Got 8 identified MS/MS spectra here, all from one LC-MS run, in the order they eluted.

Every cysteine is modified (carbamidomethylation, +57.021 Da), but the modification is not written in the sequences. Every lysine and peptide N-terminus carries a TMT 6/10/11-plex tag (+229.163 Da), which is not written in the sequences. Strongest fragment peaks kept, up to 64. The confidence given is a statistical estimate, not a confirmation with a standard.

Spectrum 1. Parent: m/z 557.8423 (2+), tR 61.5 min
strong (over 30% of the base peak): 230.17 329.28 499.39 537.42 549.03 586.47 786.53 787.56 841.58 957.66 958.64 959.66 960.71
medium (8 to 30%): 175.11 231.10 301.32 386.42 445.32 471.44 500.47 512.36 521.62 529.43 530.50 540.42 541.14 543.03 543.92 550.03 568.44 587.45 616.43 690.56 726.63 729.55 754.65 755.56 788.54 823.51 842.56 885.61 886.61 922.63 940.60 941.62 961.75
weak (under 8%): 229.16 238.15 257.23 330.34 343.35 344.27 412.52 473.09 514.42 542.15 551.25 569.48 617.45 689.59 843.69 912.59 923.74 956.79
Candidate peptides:
1) VGLSPASVR - 0.99
Interpreted peaks:
m/z 175.11: y1
m/z 257.23: y2-NH3
m/z 301.32: a1
m/z 329.28: b1
m/z 343.35: y3-H2O
m/z 344.27: y3-NH3
m/z 386.42: b2
m/z 471.44: a3
m/z 499.39: b3
m/z 500.47: b3 iso1
m/z 512.36: y5-NH3
m/z 529.43: y5
m/z 549.03: parent-H2O^2
m/z 568.44: b4-H2O
m/z 586.47: b4
m/z 587.45: b4 iso1
m/z 616.43: y6
m/z 617.45: y6 iso1
m/z 729.55: y7
m/z 754.65: b6
m/z 755.56: b6 iso1
m/z 786.53: y8
m/z 787.56: y8 iso1
m/z 823.51: b7-H2O
m/z 841.58: b7
m/z 842.56: b7 iso1
m/z 912.59: a8
m/z 922.63: b8-H2O
m/z 923.74: b8-H2O iso1
m/z 940.60: b8

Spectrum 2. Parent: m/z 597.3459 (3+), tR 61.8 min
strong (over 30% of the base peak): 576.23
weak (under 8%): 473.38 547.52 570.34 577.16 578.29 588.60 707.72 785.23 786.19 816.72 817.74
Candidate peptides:
1) M(+15.99)EETGALALRPK - 0.90
Interpreted peaks:
m/z 473.38: y2

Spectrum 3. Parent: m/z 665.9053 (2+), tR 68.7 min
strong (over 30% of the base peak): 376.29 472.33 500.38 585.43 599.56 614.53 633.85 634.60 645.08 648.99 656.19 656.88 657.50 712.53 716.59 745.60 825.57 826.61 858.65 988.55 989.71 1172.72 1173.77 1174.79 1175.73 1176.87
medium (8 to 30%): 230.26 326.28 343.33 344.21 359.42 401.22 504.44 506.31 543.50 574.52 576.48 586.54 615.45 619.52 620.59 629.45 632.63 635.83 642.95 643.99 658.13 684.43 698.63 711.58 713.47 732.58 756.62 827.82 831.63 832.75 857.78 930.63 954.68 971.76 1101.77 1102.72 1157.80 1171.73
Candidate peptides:
1) GNVVILYPAR - 0.99
Interpreted peaks:
m/z 326.28: y3-NH3
m/z 343.33: y3
m/z 401.22: b2
m/z 472.33: a3
m/z 500.38: b3
m/z 506.31: y4
m/z 599.56: b4
m/z 619.52: y5
m/z 656.88: parent-H2O^2
m/z 712.53: b5
m/z 713.47: b5 iso1
m/z 732.58: y6
m/z 825.57: b6
m/z 826.61: b6 iso1
m/z 831.63: y7
m/z 832.75: y7 iso1
m/z 930.63: y8
m/z 988.55: b7
m/z 989.71: b7 iso1

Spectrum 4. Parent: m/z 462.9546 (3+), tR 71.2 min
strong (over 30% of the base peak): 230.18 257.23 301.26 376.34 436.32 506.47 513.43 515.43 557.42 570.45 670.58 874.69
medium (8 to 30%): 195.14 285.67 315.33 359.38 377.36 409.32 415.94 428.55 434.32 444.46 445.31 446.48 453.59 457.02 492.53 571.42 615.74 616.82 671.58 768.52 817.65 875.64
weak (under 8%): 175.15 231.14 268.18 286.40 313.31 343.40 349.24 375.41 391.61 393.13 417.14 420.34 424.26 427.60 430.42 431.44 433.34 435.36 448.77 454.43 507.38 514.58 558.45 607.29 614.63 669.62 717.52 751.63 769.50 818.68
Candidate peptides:
1) DIVLFGHK - 0.99
Interpreted peaks:
m/z 257.23: y2^2
m/z 285.67: y3^2
m/z 359.38: y4^2 or y1-NH3
m/z 376.34: y1
m/z 377.36: y1 iso1
m/z 409.32: b5^2
m/z 415.94: y5^2
m/z 430.42: a2
m/z 506.47: b7^2
m/z 513.43: y2
m/z 514.58: y2 iso1
m/z 557.42: b3
m/z 558.45: b3 iso1
m/z 570.45: y3
m/z 571.42: y3 iso1
m/z 670.58: b4
m/z 671.58: b4 iso1
m/z 717.52: y4
m/z 817.65: b5
m/z 818.68: b5 iso1
m/z 874.69: b6
m/z 875.64: b6 iso1

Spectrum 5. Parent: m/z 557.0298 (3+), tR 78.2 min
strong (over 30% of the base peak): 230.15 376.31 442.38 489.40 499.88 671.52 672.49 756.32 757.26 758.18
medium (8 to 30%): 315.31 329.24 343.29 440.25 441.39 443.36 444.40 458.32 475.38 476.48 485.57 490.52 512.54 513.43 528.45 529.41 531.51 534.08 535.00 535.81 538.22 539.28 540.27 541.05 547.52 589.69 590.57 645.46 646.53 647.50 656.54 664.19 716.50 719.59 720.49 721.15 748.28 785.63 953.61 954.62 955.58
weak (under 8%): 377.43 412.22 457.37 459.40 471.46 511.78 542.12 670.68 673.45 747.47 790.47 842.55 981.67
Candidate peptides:
1) LSELLGRPVVK - 0.99
Interpreted peaks:
m/z 315.31: a1
m/z 343.29: b1
m/z 376.31: y1
m/z 377.43: y1 iso1
m/z 412.22: b2-H2O
m/z 457.37: y2-H2O
m/z 458.32: y2-NH3
m/z 475.38: y2
m/z 664.19: y10^2
m/z 671.52: y4
m/z 785.63: b5
m/z 842.55: b6
m/z 981.67: b7-NH3

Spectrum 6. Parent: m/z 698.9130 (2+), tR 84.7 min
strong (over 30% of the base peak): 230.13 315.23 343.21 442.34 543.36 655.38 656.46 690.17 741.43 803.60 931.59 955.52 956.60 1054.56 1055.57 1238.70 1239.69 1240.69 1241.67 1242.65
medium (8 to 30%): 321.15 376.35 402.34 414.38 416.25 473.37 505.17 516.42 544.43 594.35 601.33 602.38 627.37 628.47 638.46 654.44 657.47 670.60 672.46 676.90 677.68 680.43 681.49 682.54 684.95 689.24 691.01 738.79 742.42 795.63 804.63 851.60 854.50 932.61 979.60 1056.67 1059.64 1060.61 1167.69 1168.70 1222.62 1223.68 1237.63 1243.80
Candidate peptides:
1) LVTLFQQYR - 0.99
Interpreted peaks:
m/z 315.23: a1
m/z 321.15: y2-NH3
m/z 343.21: b1
m/z 414.38: a2
m/z 442.34: b2
m/z 543.36: b3
m/z 544.43: b3 iso1
m/z 594.35: y4
m/z 628.47: a4
m/z 638.46: b4-H2O
m/z 690.17: parent-H2O^2
m/z 741.43: y5
m/z 742.42: y5 iso1
m/z 803.60: b5
m/z 804.63: b5 iso1
m/z 854.50: y6
m/z 931.59: b6
m/z 932.61: b6 iso1
m/z 955.52: y7
m/z 956.60: y7 iso1
m/z 1054.56: y8
m/z 1055.57: y8 iso1
m/z 1059.64: b7
m/z 1060.61: b7 iso1
m/z 1222.62: b8
m/z 1223.68: b8 iso1

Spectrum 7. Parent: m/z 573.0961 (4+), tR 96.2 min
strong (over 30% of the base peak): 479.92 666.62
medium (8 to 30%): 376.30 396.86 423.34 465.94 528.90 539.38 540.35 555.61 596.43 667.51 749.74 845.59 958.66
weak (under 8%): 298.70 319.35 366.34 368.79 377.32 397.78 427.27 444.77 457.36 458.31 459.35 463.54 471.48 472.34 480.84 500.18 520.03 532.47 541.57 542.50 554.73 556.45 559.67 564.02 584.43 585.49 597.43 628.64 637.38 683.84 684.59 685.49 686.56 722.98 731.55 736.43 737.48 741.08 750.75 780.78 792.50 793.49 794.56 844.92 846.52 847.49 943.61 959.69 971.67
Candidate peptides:
1) VAALFNIPVTELPVGYK - 0.99
Interpreted peaks:
m/z 376.30: y1
m/z 377.32: y1 iso1
m/z 396.86: y5^2
m/z 423.34: b6^2
m/z 471.48: b3
m/z 479.92: b7^2
m/z 539.38: y2
m/z 584.43: b4
m/z 585.49: b4 iso1
m/z 596.43: y3
m/z 597.43: y3 iso1
m/z 666.62: y10^2
m/z 731.55: b5
m/z 749.74: b12^2
m/z 792.50: y5
m/z 845.59: b6
m/z 846.52: b6 iso1
m/z 958.66: b7
m/z 959.69: b7 iso1

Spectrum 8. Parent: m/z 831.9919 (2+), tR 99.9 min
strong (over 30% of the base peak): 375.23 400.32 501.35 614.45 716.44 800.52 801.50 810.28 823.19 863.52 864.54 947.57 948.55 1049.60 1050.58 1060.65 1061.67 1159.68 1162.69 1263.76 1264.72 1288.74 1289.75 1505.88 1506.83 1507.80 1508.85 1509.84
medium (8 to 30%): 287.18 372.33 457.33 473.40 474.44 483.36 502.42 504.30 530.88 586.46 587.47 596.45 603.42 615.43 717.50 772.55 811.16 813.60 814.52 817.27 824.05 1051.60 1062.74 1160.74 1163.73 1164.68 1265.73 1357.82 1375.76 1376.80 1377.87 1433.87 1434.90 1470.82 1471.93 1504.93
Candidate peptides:
1) GLTLWFLVESIR - 0.99
Interpreted peaks:
m/z 287.18: b1
m/z 372.33: a2
m/z 375.23: y3
m/z 400.32: b2
m/z 473.40: a3
m/z 483.36: b3-H2O
m/z 501.35: b3
m/z 502.42: b3 iso1
m/z 504.30: y4
m/z 586.46: a4
m/z 596.45: b4-H2O
m/z 603.42: y5
m/z 614.45: b4
m/z 615.43: b4 iso1
m/z 716.44: y6
m/z 717.50: y6 iso1
m/z 772.55: a5
m/z 800.52: b5
m/z 801.50: b5 iso1
m/z 823.19: parent-H2O^2
m/z 863.52: y7
m/z 864.54: y7 iso1
m/z 947.57: b6
m/z 948.55: b6 iso1
m/z 1049.60: y8
m/z 1050.58: y8 iso1
m/z 1060.65: b7
m/z 1061.67: b7 iso1
m/z 1159.68: b8
m/z 1160.74: b8 iso1
m/z 1162.69: y9
m/z 1163.73: y9 iso1
m/z 1263.76: y10
m/z 1264.72: y10 iso1
m/z 1288.74: b9
m/z 1289.75: b9 iso1
m/z 1357.82: b10-H2O
m/z 1375.76: b10
m/z 1376.80: y11
m/z 1377.87: y11 iso1
m/z 1470.82: b11-H2O
m/z 1471.93: b11-H2O iso1

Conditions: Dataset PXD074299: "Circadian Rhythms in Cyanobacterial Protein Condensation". The sample originates from Synechococcus elongatus PCC 7942 = FACHB-805. Cleaved with trypsin. Peptides were fragmented with CID and the spectra were recorded on Orbitrap Fusion Lumos. Low-resolution MS/MS; allow 0.5 m/z on fragment masses.